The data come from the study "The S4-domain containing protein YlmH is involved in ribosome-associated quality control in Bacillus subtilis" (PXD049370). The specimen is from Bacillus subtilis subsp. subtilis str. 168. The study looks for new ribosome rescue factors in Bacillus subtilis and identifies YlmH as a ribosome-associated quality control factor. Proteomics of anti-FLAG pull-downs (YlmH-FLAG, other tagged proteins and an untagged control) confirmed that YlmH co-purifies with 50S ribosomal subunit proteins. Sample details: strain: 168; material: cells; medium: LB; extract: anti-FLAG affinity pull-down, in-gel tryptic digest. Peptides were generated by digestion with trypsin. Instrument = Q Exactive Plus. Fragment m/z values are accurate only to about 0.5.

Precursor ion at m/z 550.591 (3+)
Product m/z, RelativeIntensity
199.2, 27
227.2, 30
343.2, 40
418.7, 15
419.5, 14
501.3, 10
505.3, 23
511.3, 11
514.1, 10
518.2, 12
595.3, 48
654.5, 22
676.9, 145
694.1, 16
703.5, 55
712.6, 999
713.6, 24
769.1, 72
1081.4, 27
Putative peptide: LLAYSTHSDCTDPAR - 90%
Modifications: none
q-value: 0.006
Source protein: DNA-binding transcriptional activator AdeR (adeR, P71073)
Location: 52-66
Organism: Bacillus subtilis
Observed mass: 1648.751 Da
Marked peaks:
a2 199.2
b2 227.2
y3 343.2
y11(2+) 595.3
b12(2+) 654.5
y12(2+) 676.9
y13(2+) 712.6
y14(2+) 769.1